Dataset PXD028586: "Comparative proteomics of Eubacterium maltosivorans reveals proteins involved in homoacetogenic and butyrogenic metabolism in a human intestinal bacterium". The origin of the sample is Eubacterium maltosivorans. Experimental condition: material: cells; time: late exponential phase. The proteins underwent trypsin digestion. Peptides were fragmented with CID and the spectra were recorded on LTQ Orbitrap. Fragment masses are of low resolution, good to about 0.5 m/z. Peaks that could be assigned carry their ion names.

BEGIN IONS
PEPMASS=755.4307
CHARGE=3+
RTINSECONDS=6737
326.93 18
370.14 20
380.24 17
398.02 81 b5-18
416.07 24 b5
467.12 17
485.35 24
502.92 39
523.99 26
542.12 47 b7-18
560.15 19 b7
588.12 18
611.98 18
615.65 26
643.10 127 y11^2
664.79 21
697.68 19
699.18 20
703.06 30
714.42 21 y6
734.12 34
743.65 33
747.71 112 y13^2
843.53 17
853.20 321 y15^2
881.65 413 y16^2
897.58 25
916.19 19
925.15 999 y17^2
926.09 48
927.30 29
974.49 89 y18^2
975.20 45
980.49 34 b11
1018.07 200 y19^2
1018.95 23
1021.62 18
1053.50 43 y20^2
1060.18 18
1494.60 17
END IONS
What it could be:
1. TGASVSGPIPLPTDKEVITILR 99%
Modifications: none | Precursor error: -3.7 ppm | Explained intensity: 80% | Backbone bonds with an ion: 9 of 21 | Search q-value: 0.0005 | Organism: Eubacterium maltosivorans | Order taken from the database: T1-G2, P8-I9, P10-L11, P12-E16, V17-R22